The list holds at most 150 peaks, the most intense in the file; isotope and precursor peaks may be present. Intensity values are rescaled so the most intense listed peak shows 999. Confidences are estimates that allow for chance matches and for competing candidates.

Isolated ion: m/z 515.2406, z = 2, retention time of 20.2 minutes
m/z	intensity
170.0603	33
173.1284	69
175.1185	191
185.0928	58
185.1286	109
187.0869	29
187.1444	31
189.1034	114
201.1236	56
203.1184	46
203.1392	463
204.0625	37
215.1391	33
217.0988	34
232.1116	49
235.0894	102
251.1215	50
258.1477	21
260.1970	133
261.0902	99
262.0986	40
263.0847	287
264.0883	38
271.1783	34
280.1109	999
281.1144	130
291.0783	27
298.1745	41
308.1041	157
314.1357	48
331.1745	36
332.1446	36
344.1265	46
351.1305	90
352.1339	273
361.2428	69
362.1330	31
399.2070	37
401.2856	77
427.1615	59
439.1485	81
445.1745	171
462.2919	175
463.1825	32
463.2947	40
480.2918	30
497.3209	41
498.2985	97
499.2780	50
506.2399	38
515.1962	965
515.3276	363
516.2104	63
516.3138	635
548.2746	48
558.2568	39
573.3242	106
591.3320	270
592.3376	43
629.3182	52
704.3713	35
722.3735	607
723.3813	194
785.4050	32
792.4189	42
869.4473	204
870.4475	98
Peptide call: C[Carbamidomethyl]FMETTLK
Probability correct: 99%
Mods: carbamidomethylation on C1 | Chemical formula: C44H72N10O14S2 | Calculated monoisotopic mass: 1028.4671 Da | Precursor error: -0.4 ppm | Bond coverage: 6 of 7 | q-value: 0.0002
Peak identities: 280.1109: a2 | 722.3735: y6 | 591.3320: y5 | 869.4473: y7 | 723.3813: y6 M+1 | 462.2919: y4 | 308.1041: b2 | 260.1970: y2 | 281.1144: a2 M+1 | 573.3242: y5-H2O | 261.0902: int(ME) | 870.4475: y7 M+1 | 439.1485: b3 | 361.2428: y3 | 314.1357: int(ETT-H2O) | 592.3376: y5 M+1 | 463.2947: y4 M+1 | 506.2399: precursor-H2O^2 | 332.1446: int(ETT) | 704.3713: y6-H2O | 215.1391: int(TL) | 463.1825: int(METT) | 187.1444: int(TL-CO)

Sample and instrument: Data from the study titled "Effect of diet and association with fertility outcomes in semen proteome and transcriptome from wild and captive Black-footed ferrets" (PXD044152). The sample was prepared from Mustela nigripes. Conditions of this sample: material: semen (pooled by diet group); method: C18 nanoLC 60 min, Orbitrap Exploris 480, data-dependent acquisition. The proteins underwent trypsin digestion.